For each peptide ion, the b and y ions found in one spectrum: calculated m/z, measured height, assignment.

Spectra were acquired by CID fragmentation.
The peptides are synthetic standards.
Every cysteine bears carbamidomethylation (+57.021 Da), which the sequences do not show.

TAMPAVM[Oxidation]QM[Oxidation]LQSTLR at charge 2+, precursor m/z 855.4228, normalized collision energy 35
288.203	13	y2
304.133	3	b3
389.251	19	y3
401.185	5	b4
472.222	9	b5
476.283	102	y4
570.281	8	y9^2+
571.291	32	b6
604.341	49	y5
619.815	19	y10^2+
655.334	7	y11^2+
703.860	999	y12^2+
717.425	28	y6
718.326	32	b7
769.380	333	y13^2+
846.385	116	b8
864.461	13	y7
992.519	51	y8
993.420	51	b9
1106.504	29	b10
1139.555	72	y9
1234.563	43	b11
1238.623	37	y10
1309.660	9	y11
1321.595	15	b12
1406.713	61	y12
1422.643	5	b13
1535.727	10	b14
1537.754	5	y13

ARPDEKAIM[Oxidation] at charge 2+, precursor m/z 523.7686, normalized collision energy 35
166.053	395	y1
228.146	298	b2
279.137	295	y2
285.138	6	b5^2+
304.160	1	y5^2+
325.198	3	b3
349.185	84	b6^2+
350.174	50	y3
361.673	5	y6^2+
384.704	358	b7^2+
410.199	92	y7^2+
440.225	841	b4
441.246	999	b8^2+
478.269	89	y4
488.250	19	y8^2+
569.268	196	b5
607.312	335	y5
697.363	627	b6
722.339	10	y6
768.400	490	b7
819.392	368	y7
881.484	979	b8

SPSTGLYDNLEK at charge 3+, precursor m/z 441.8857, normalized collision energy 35
147.113	31	y1
185.092	7	b2
195.123	9	y3^2+
252.145	8	y4^2+
272.124	37	b3
276.155	28	y2
309.658	41	y5^2+
373.172	5	b4
389.239	48	y3
391.190	296	y6^2+
430.193	999	b5
447.732	5	y7^2+
476.243	3	y8^2+
503.282	39	y4
526.767	21	y9^2+
543.277	112	b6
570.283	16	y10^2+
618.309	257	y5
706.341	6	b7
781.373	132	y6
821.368	3	b8
935.411	1	b9
1048.495	1	b10

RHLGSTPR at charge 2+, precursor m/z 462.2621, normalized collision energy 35
175.119	201	y1
259.140	50	y5^2+
272.172	156	y2
276.156	29	b5^2+
294.167	93	b2
326.680	336	b6^2+
373.219	153	y3
375.206	73	b7^2+
384.212	431	y7^2+
407.251	130	b3
460.251	1	y4
464.273	28	b4
517.273	259	y5
551.305	93	b5
630.357	364	y6
652.353	332	b6
749.405	99	b7
767.416	999	y7

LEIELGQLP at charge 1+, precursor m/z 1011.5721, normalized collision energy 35
356.218	4	b3
485.261	23	b4
527.319	12	y5
598.345	24	b5
655.366	18	b6
656.361	2	y6
769.445	3	y7
783.425	120	b7
896.509	999	b8
898.488	3	y8

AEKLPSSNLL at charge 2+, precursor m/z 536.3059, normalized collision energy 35
201.087	87	b2
245.186	38	y2
270.163	1	b5^2+
329.182	136	b3
357.195	3	b7^2+
359.229	20	y3
414.217	96	b8^2+
436.266	10	y8^2+
442.266	463	b4
446.261	20	y4
470.759	999	b9^2+
500.787	21	y9^2+
539.319	2	b5
626.351	36	b6
630.346	601	y6
713.383	48	b7
743.430	272	y7
827.426	194	b8
871.525	251	y8
940.510	114	b9
1000.567	3	y9

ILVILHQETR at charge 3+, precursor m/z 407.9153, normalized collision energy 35
175.119	5	y1
203.108	1	y3^2+
227.175	220	b2
267.138	3	y4^2+
276.167	20	y2
326.244	28	b3
335.667	25	y5^2+
345.239	7	b6^2+
392.209	66	y6^2+
405.209	2	y3
439.328	11	b4
448.751	158	y7^2+
473.790	5	b8^2+
498.285	999	y8^2+
524.313	3	b9^2+
533.268	9	y4
552.412	2	b5
554.827	127	y9^2+
670.327	7	y5
689.471	1	b6
783.411	6	y6
896.495	1	y7

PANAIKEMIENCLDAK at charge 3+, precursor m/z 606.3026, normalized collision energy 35
218.150	133	y2
283.140	68	b3
298.182	2	b6^2+
303.649	4	y5^2+
333.177	38	y3
354.177	110	b4
360.671	17	y6^2+
362.703	16	b7^2+
425.192	27	y7^2+
428.223	30	b8^2+
446.261	72	y4
467.261	152	b5
481.734	38	y8^2+
484.765	55	b9^2+
547.254	53	y9^2+
549.287	97	b10^2+
595.356	68	b6
606.292	1	y5
606.308	1	b11^2+
611.776	7	y10^2+
675.823	142	y11^2+
686.323	75	b12^2+
720.334	243	y6
724.399	46	b7
732.365	207	y12^2+
742.865	45	b13^2+
767.884	114	y13^2+
800.379	524	b14^2+
824.905	999	y14^2+
835.897	66	b15^2+
849.377	296	y7
855.439	74	b8
860.424	415	y15^2+
962.461	70	y8
968.523	88	b9
1093.502	22	y9
1097.566	38	b10
1211.609	12	b11
1222.544	33	y10
1350.639	5	y11
1371.640	2	b12

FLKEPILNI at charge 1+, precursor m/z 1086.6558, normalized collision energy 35
359.229	38	y3
389.255	27	b3
472.313	8	y4
518.297	276	b4
569.366	917	y5
615.350	40	b5
698.408	136	y6
728.434	235	b6
826.503	411	y7
841.518	986	b7
939.587	25	y8
955.561	999	b8

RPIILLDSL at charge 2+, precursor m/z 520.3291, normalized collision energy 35
219.134	300	y2
240.668	1	b4^2+
254.161	66	b2
297.210	10	b5^2+
334.161	174	y3
353.752	101	b6^2+
367.245	93	b3
411.266	141	b7^2+
447.245	147	y4
454.782	999	b8^2+
480.329	373	b4
560.329	209	y5
593.413	539	b5
673.413	55	y6
706.497	743	b6
786.497	21	y7
821.524	599	b7
883.550	1	y8
908.556	351	b8